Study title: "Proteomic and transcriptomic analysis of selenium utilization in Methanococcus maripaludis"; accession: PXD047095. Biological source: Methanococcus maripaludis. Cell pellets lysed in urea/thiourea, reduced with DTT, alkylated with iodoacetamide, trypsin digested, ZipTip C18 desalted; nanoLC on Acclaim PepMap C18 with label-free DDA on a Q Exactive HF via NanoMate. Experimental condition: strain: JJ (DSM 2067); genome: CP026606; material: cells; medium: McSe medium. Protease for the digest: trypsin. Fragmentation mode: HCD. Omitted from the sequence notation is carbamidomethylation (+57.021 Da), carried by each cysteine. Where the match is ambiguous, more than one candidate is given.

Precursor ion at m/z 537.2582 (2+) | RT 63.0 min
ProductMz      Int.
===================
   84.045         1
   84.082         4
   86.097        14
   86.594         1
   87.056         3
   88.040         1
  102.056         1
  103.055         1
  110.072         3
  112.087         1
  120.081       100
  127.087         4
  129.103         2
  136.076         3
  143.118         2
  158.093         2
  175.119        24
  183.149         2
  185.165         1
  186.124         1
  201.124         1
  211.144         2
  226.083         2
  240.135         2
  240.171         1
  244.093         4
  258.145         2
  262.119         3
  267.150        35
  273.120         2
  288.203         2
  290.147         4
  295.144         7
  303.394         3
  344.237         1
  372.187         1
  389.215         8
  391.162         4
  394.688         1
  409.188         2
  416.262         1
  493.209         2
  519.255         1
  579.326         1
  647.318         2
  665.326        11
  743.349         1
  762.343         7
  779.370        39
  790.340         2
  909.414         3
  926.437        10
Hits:
1. FFNEFVDR (very high)
Modifications: none
Formula: C51H68N12O14
Precursor error: +3.8 ppm
Matched intensity: 82%
Bonds covered: 6 of 7
Explained peaks:
  175.119 y1
  290.147 y2
  389.215 y3
  665.326 y5
  779.370 y6
  926.437 y7
  295.144 b2
  409.188 b3
  158.093 y1-17
  273.120 y2-17
  372.187 y3-17
  519.255 y4-17
  647.318 y5-18
  762.343 y6-17
  909.414 y7-17
  267.150 a2
  226.083 int(NE-18)
  244.093 int(NE)
  262.119 int(FN)
  391.162 int(FNE)
  84.045 immonium E-18
  87.056 immonium N
  88.040 immonium D
  102.056 immonium E
  112.087 immonium R-17
  120.081 immonium F